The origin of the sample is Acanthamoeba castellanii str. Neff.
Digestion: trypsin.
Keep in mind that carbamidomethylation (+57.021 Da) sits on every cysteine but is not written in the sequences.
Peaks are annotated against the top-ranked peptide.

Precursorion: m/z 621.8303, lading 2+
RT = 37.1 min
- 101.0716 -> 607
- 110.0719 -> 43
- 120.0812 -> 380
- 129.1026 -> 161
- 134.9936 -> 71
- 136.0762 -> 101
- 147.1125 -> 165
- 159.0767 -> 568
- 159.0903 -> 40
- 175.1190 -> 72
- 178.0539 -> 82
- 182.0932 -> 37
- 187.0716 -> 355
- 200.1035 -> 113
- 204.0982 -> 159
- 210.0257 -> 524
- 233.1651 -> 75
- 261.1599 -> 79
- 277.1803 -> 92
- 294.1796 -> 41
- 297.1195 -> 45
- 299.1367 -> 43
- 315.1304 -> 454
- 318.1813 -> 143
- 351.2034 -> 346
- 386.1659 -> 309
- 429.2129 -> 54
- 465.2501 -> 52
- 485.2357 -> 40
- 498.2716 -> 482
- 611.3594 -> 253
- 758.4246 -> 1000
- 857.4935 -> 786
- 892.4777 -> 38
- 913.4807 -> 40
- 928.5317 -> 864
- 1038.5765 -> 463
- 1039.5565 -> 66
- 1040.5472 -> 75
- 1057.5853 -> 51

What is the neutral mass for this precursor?
Result 1241.646 Da; calc: (m/z − 1.00728) × 2.

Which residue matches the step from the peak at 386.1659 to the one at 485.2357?
The interval measures 99.0698 and matches valine (V), residue mass 99.0684.

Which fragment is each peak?
mz,ion
147.1125,y1 +K
294.1796,y2 +F
351.2034,y3 +G
498.2716,y4 +F
611.3594,y5 +L
758.4246,y6 +F
857.4935,y7 +V
928.5317,y8 +A
187.0716,b2 +DA
315.1304,b3 +Q
386.1659,b4 +A
485.2357,b5 +V
129.1026,y1-H2O
1039.5565,y9-NH3
297.1195,b3-H2O
159.0767,a2
200.1035,int. AQ
233.1651,int. FL-CO
261.1599,int. FL
318.1813,int. AVF
465.2501,int. FLFG
101.0716,imm(Q)
120.0812,imm(F)

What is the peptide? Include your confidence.
  DAQAVFLFGFK, 0.99